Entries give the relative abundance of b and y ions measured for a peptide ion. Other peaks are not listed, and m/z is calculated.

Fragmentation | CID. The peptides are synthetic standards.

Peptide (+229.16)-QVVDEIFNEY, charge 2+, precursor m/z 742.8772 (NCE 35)
311.124 / 5 y2
425.167 / 10 y3
457.297 / 13 b2
556.366 / 21 b3
572.235 / 31 y4
671.393 / 5 b4
685.319 / 10 y5
800.435 / 18 b5
913.519 / 100 b6
929.389 / 8 y7
1060.588 / 51 b7
1174.631 / 18 b8

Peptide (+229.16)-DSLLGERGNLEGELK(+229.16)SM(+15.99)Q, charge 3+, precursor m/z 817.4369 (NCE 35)
707.380 / 100 b11^2
738.402 / 50 y4
800.412 / 50 b13^2
1037.550 / 50 y7
1053.557 / 50 y17^2

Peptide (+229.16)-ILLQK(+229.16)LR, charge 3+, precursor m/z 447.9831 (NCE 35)
175.119 / 16 y1
288.203 / 2 y2
323.234 / 2 y3^2
343.254 / 11 b1
387.263 / 2 y4^2
456.338 / 18 b2
500.347 / 28 y6^2
527.873 / 100 b5^2
569.422 / 12 b3
584.415 / 52 b6^2
697.481 / 3 b4
773.519 / 1 y4

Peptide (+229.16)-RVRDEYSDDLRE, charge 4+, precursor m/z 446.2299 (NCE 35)
214.485 / 1 b3^3
252.827 / 41 b4^3
295.842 / 20 b5^3
304.162 / 2 y2
321.224 / 3 b3^2
350.196 / 6 b6^3
378.738 / 14 b4^2
379.207 / 8 b7^3
386.271 / 1 b1
417.246 / 91 y3
433.193 / 3 y10^3
455.891 / 100 b9^3
493.586 / 3 b10^3
513.722 / 1 y8^2
524.790 / 3 b6^2
532.273 / 11 y4
545.620 / 3 b11^3
568.307 / 2 b7^2
625.820 / 5 b8^2
647.299 / 6 y5
683.333 / 2 b9^2
734.332 / 3 y6
897.395 / 3 y7
1026.438 / 3 y8

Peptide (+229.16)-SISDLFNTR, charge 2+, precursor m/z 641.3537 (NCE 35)
276.167 / 2 y2
317.202 / 8 b1
390.210 / 2 y3
430.286 / 6 b2
517.318 / 5 b3
537.278 / 2 y4
632.345 / 100 b4
650.362 / 81 y5
745.429 / 15 b5
765.389 / 3 y6
852.421 / 9 y7
892.498 / 13 b6
965.505 / 7 y8
1006.541 / 8 b7
1107.588 / 4 b8

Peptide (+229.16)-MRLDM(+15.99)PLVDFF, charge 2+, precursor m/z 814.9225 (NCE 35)
551.801 / 11 b7^2
601.335 / 18 b8^2
658.849 / 100 b9^2
732.383 / 26 b10^2
737.387 / 5 y6
745.423 / 32 b4
884.422 / 8 y7
892.458 / 8 b5
1201.663 / 5 b8